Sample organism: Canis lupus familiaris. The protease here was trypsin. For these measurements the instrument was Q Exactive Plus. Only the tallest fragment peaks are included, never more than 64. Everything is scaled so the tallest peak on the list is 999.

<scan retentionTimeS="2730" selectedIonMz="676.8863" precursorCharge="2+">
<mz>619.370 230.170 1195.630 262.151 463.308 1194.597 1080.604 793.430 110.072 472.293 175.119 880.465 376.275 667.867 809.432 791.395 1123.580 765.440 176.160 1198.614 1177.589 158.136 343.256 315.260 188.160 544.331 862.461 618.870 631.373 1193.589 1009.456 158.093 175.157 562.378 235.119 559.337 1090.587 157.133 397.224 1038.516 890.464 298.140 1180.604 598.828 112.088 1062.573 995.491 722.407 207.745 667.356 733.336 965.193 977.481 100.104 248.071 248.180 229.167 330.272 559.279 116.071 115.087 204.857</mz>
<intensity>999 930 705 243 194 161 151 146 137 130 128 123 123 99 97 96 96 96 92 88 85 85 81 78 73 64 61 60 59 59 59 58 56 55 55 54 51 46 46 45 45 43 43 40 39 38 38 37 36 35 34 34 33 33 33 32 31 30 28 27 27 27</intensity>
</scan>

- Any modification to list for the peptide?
  Yes (a TMT 6/10/11-plex tag on K2, carbamidomethylation on C5 and a TMT 6/10/11-plex tag on K8).

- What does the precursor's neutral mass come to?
  1351.758 Da; that is (m/z − 1.00728) times 2.

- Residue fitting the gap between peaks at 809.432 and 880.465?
  Observed difference: 71.033. Matching residue: alanine (A). Residue mass: 71.037.

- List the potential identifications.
  DK[TMT6plex]ASC[Carbamidomethyl]VSK[TMT6plex] (0.99)

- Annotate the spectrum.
  y1 376.275
y2 463.308
y3 562.378
y4 722.407
y5 809.432
y6 880.465
y7++ 619.370
b3 544.331
b4 631.373
b5 791.395
b6 890.464
b7 977.481
y6-H2O 862.461
precursor-H2O++ 667.867
tag ion 230.170

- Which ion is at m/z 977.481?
  The m/z 977.481 peak is b7, meaning the first 7 residues (DKASCVS), charge 1+.